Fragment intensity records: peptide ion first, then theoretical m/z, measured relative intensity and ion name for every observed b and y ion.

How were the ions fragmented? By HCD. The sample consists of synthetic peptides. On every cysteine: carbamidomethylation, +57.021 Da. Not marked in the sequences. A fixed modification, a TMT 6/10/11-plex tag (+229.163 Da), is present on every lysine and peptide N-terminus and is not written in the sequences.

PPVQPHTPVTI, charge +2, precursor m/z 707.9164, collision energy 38
<peaks>
132.10   3 y1+
233.15   17 y2+
429.27   37 y4+
443.26   23 b6++
493.78   28 b7++
523.34   21 b3+
530.32   4 y5+
542.31   7 b8++
591.85   6 b9++
642.37   9 b10++
651.40   100 b4+
764.43   2 y7+
885.51   17 b6+
986.56   9 b7+
</peaks>

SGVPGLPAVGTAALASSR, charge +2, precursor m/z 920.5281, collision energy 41
<peaks>
175.12   14 y1+
262.15   4 y2+
317.20   22 b1+
349.18   4 y3+
374.22   100 b2+
420.22   6 y4+
473.29   74 b3+
533.30   4 y5+
570.34   3 b4+
604.34   5 y6+
627.37   25 b5+
675.38   8 y7+
740.45   24 b6+
776.43   3 y8+
833.45   11 y9+
908.54   5 b8+
932.52   5 y10+
1003.55   4 y11+
1064.63   1 b10+
1100.61   27 y12+
1213.69   2 y13+
1270.71   2 y14+
1307.75   1 b13+
1367.76   28 y15+
1523.85   2 y17+
</peaks>

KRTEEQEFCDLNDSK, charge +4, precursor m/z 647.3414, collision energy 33
<peaks>
376.28   21 y1+
410.91   1 b6+++
453.93   17 b7+++
463.31   45 y2+
487.31   3 b4++
502.95   13 b8+++
551.83   5 b5++
556.29   7 b9+++
578.33   36 y3+
594.63   84 b10+++
615.86   7 b6++
632.33   4 b11+++
670.34   3 b12+++
680.39   40 b7++
692.38   38 y4+
708.69   3 b13+++
753.92   24 b8++
805.46   4 y5+
833.93   5 b9++
891.45   100 b10++
920.49   3 y6+
947.99   7 b11++
1005.01   2 b12++
</peaks>

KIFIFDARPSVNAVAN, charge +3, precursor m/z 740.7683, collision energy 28
<peaks>
133.06   49 y1+
204.10   67 y2+
294.22   2 b1++
303.17   5 y3+
350.76   12 b2++
424.29   16 b3++
480.84   21 b4++
554.37   9 b5++
611.88   86 b6++
725.45   19 b8++
771.40   5 y8+
867.03   7 b11++
924.05   14 b12++
959.57   65 b13++
998.54   19 y10+
1009.10   100 b14++
1044.62   35 b15++
1222.76   5 b6+
1260.63   5 y12+
1373.72   2 y13+
</peaks>

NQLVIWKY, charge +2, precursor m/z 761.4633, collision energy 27
<peaks>
344.21   14 b1+
472.27   21 b2+
539.34   19 y2+
585.36   35 b3+
670.93   100 b7++
684.42   55 b4+
725.42   53 y3+
797.51   48 b5+
838.50   55 y4+
937.57   37 y5+
983.59   17 b6+
1050.65   20 y6+
1178.71   17 y7+
</peaks>

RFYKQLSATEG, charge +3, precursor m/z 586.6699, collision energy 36
<peaks>
193.64   10 b1++
205.08   19 y2+
306.13   18 y3+
348.71   3 b3++
386.27   7 b1+
527.33   22 b4++
591.36   34 b5++
647.91   37 b6++
691.42   100 b7++
696.40   4 b3+
726.94   75 b8++
777.46   37 b9++
</peaks>

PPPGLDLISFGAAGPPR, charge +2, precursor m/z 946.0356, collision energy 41
<peaks>
175.12   23 y1+
272.17   9 y2+
327.22   33 b1+
369.22   41 y3+
424.28   5 b2+
426.25   36 y4+
497.28   22 y5+
568.32   12 y6+
578.35   13 b4+
625.34   22 y7+
691.43   6 b5+
734.40   2 y15++
772.41   16 y8+
782.93   7 y16++
806.46   57 b6+
859.44   26 y9+
919.55   24 b7+
972.53   15 y10+
1032.63   12 b8+
1085.61   100 y11+
1119.66   6 b9+
1200.64   14 y12+
1313.72   3 y13+
1323.75   4 b11+
1370.74   13 y14+
1394.79   4 b12+
1467.80   29 y15+
1564.85   39 y16+
1716.95   4 b16+
</peaks>

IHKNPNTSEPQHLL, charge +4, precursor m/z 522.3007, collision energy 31
<peaks>
132.10   4 y1+
240.66   2 b2++
245.19   5 y2+
279.86   3 b3+++
304.18   19 y5++
317.88   38 b4+++
343.25   4 b1+
350.23   12 b5+++
382.24   20 y3+
388.24   38 b6+++
419.29   17 b3++
421.92   20 b7+++
450.93   6 b8+++
476.31   100 b4++
493.95   19 b9+++
510.30   3 y4+
526.30   13 b10+++
568.29   5 y10++
568.99   13 b11+++
581.86   25 b6++
607.36   46 y5+
614.67   4 b12+++
632.38   9 b7++
675.90   4 b8++
736.40   7 y6+
740.42   20 b9++
823.43   11 y7+
852.98   7 b11++
924.48   11 y8+
</peaks>

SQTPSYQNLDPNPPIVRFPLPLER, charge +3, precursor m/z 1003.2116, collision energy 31
<peaks>
175.12   3 y1+
445.26   1 b2+
546.31   6 b3+
717.43   4 y12++
822.98   100 y14++
893.46   1 b6+
1021.52   1 b7+
1231.66   6 y21++
1248.64   1 b9+
1363.67   30 b10+
1417.26   3 b23++
1644.96   1 y14+
</peaks>

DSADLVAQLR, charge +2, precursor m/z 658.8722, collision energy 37
<peaks>
175.12   44 y1+
288.20   8 y2+
345.20   26 b1+
416.26   3 y3+
432.23   10 b2+
487.30   10 y4+
503.27   8 b3+
586.37   6 y5+
618.29   100 b4+
699.45   66 y6+
731.38   74 b5+
814.48   7 y7+
830.45   40 b6+
885.52   8 y8+
901.48   27 b7+
972.55   34 y9+
1029.54   13 b8+
1142.63   8 b9+
</peaks>

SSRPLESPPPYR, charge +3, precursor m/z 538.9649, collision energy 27
<peaks>
175.12   79 y1+
280.67   45 b3++
315.17   15 y5++
450.26   63 b6++
493.78   76 b7++
528.28   17 y9++
532.29   14 y4+
542.30   15 b8++
560.34   10 b3+
590.83   28 b9++
629.34   51 y5+
639.36   10 b10++
716.37   37 y6+
720.89   100 b11++
845.42   10 y7+
1055.55   11 y9+
</peaks>

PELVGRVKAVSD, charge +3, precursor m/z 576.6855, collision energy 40
<peaks>
134.04   9 y1+
221.08   29 y2+
327.22   7 b1+
441.27   29 b6++
456.27   71 b2+
490.81   7 b7++
502.31   7 y7++
530.82   11 y8++
569.35   100 b3+
580.35   11 y9++
636.90   51 y10++
668.42   47 b4+
701.42   7 y11++
704.96   9 b9++
725.44   16 b5+
748.44   25 y5+
847.51   16 y6+
980.61   7 b7+
1060.63   5 y8+
</peaks>

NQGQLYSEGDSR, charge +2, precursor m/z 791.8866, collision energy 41
<peaks>
175.12   19 y1+
262.15   100 y2+
344.21   23 b1+
377.18   2 y3+
434.20   13 y4+
472.27   12 b2+
529.29   13 b3+
563.24   3 y5+
650.27   6 y6+
657.35   37 b4+
770.44   19 b5+
813.34   6 y7+
926.42   5 y8+
933.50   7 b6+
1020.53   3 b7+
1054.48   2 y9+
1111.50   6 y10+
1149.57   2 b8+
1239.56   2 y11+
1321.62   3 b10+
</peaks>